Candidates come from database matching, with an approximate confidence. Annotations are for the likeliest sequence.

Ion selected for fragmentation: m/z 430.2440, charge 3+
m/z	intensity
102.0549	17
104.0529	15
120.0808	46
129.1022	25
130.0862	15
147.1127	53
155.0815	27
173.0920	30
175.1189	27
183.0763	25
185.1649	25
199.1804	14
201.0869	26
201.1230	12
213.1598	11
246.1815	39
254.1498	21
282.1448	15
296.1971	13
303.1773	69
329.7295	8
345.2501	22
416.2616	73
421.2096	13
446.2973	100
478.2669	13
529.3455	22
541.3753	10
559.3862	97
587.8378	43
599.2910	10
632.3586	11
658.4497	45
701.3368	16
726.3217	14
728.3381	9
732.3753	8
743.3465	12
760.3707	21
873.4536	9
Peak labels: 175.1189 y1 +R; 303.1773 y3 +GA; 416.2616 y4 +L; 529.3455 y5 +L; 587.8378 y11++; 760.3707 b7; 873.4536 b8 +L; 743.3465 b7-NH3; 732.3753 a7; 120.0808 F immonium
Rank 1: NGSRPTFLLGAR
Certainty: 0.90
Elemental formula: C56H93N19O16
Calculated monoisotopic mass: 1287.7048 Da
Error: +4.2 ppm
Backbone bonds with an ion: 5 of 11
Source protein: Dihydroorotate dehydrogenase B (NAD(+)), electron transfer subunit (pyrK, A0A415MZR9)
Location: 133-144
Protein's organism: Bacteroides intestinalis
Residues whose order the peaks leave open: G2-F7, G10-A11

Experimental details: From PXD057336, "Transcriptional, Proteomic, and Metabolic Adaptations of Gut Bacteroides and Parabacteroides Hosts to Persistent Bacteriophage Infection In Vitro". Peptides were generated by digestion with trypsin. The peptide ions were fragmented by HCD; the mass spectrometer was Orbitrap Exploris 480.